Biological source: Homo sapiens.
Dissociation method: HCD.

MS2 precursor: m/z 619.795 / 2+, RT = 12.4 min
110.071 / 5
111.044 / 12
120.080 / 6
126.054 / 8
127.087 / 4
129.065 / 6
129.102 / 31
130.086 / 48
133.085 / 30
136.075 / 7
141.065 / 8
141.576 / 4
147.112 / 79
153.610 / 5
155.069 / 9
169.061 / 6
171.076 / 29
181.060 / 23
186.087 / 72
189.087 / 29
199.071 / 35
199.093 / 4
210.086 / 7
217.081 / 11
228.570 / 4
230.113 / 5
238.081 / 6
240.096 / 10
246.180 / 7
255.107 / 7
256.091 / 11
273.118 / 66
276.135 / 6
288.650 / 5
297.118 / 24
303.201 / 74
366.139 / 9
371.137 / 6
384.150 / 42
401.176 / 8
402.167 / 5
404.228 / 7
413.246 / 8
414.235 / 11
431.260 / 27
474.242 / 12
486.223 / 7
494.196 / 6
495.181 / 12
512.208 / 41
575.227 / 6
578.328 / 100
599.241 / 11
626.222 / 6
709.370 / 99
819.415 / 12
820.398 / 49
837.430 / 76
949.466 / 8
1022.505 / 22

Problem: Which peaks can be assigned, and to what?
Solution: 120.080: F immonium, 129.102: y1-18, 130.086: y1-17, 147.112: y1, 186.087: int. GQ, 189.087: a2, 199.071: b2-18, 217.081: b2, 246.180: y2, 255.107: int. SGQ-18, 256.091: b3-18, 273.118: int. SGQ, 276.135: int. FQ, 303.201: y3, 384.150: b4-18, 401.176: int. SGQQ, 413.246: y4-18, 414.235: y4-17, 431.260: y4, 512.208: b5-18, 578.328: y5, 709.370: y6, 820.398: y7-17, 837.430: y7, 1022.505: y9

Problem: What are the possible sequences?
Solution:
1. ESGQQMFQGVK, 0.99

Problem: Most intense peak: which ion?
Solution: m/z: 578.328 | Ion: y5 | Description: the last 5 residues (FQGVK), charge 1+